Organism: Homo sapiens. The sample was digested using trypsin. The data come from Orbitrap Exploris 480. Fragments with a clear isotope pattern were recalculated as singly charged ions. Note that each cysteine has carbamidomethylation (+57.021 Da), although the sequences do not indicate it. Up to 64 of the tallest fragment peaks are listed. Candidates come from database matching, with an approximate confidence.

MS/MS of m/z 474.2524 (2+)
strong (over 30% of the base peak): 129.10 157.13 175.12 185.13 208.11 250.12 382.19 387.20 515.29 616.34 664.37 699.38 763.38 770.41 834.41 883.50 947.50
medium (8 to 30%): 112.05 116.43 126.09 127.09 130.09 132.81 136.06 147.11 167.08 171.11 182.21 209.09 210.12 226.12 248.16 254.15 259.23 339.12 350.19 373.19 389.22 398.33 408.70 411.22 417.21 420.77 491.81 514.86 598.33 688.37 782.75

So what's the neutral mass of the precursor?
Using (m/z − 1.00728) × 2, the mass is 946.490 Da.

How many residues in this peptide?
It contains 8 residues.

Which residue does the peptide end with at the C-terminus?
Arginine [R].

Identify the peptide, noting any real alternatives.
{"LAM[Oxidation]TKPDR": 0.99}

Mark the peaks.
ion	m/z
y1	175.12
y3	387.20
y4	515.29
y5	616.34
y6	763.38
y6^2	382.19
y7	834.41
b2	185.13
y5-18	598.33
y6-64	699.38
y6-64^2	350.19
y6-18^2	373.19
y7-64	770.41
y7-18^2	408.70
a2	157.13
precursor	947.50

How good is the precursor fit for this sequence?
A theoretical m/z of 474.2526 puts the error at -0.4 ppm.

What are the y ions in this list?
y1, y3, y4, y5, y6 and y7.

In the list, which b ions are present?
b2.